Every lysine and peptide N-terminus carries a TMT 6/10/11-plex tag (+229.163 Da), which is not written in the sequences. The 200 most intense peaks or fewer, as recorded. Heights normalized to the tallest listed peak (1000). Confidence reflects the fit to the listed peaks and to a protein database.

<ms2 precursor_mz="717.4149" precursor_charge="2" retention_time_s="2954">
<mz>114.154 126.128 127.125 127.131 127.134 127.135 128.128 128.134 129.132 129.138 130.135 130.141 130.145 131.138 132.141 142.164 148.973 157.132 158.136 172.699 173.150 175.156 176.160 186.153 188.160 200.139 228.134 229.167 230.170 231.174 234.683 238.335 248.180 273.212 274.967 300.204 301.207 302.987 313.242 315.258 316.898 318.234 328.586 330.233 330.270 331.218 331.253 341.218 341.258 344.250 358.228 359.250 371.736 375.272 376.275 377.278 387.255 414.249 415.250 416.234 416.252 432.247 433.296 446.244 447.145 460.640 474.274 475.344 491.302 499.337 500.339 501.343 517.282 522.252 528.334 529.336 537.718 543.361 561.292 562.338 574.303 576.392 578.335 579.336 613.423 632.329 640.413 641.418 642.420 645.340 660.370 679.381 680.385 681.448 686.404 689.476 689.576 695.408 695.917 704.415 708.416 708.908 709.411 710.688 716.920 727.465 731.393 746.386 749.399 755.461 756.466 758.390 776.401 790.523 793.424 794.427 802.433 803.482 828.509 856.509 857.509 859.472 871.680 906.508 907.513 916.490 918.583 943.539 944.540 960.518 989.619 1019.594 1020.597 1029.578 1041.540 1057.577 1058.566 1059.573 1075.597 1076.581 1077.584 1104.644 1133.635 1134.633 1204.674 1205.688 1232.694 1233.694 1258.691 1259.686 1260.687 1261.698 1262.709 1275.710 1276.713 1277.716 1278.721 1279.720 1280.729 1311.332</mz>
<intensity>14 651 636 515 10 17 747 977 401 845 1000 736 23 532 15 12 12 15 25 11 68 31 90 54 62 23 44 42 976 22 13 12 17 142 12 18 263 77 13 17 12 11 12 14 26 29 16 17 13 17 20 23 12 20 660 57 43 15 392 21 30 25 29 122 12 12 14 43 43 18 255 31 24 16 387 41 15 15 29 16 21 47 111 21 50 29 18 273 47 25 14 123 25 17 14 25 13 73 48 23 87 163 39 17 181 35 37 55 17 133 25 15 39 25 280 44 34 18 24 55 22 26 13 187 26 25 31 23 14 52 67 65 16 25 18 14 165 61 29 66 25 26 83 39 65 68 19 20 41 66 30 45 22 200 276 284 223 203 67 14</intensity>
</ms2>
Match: ANLINTSDK
Estimated probability: 99%
Modifications: only the fixed ones; Chemical formula: C56[13C]8H110N14[15N]2O20; Precursor mass error: -9.7 ppm; Bond coverage: 8 of 8; From protein: Nebulin (NEB, F6U1P4); Position in protein: 2501-2509; Protein's organism: Equus caballus; Precursor neutral mass: 1432.815 Da
Assigned peaks: y1 376.275, y2 491.302, y3 578.335, y4 679.381, y5 793.424, y6 906.508, y7 1019.594, y8 1133.635, b1 301.207, b2 415.250, b3 528.334, b4 641.418, b5 755.461, b6 856.509, b7 943.539, b8 1058.566, y1-NH3 359.250, y2-NH3 474.274, y5-NH3 776.401, b8-NH3 1041.540, a1 273.212, a2 387.255, a3 500.339, a4 613.423, a5 727.465, a6 828.509, p-H2O(2+) 708.416, p-NH3(2+) 708.908, internal NL-CO 200.139, internal NL 228.134, internal NLI 341.218, tag ion 230.170, tag reporter 126.128, tag reporter 127.125, tag reporter 127.131, tag reporter 127.134, tag reporter 127.135, tag reporter 128.128, tag reporter 128.134, tag reporter 129.132, tag reporter 129.138, tag reporter 130.135, tag reporter 130.141, tag reporter 130.145, tag reporter 131.138, tag reporter iso1 132.141, tag ion iso1 231.174, y1 iso1 377.278, b2 iso1 416.252, a3 iso1 501.343, b3 iso1 529.336, y3 iso1 579.336, b4 iso1 642.420, y4 iso1 680.385, p-NH3(2+) iso1 709.411, b5 iso1 756.466, y5 iso1 794.427, b6 iso1 857.509, y6 iso1 907.513, b7 iso1 944.540, y7 iso1 1020.597, b8 iso1 1059.573, y8 iso1 1134.633
Probable second peptide in the scan: TDAGATLTVK (2+, m/z 717.93): b2 446.244, y2 475.344, b3 517.282, b4 574.303, y3 576.392, b5 645.340, y4 689.476, b6 746.386, y5 790.523, b7 859.472, y7 918.583, b8 960.518, y8 989.619, y9 1104.644

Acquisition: The specimen is from Equus caballus. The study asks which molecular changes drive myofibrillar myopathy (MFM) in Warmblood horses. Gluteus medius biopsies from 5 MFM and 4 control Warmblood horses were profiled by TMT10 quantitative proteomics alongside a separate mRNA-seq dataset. Sample details: strain: Warmblood; material: gluteus medius muscle; mixed groups: myofibrillar myopathy and control horses in one TMT10 set; extract: RIPA buffer protein extract, tryptic peptides. Cleavage enzyme: trypsin. Source instrument: Q Exactive HF.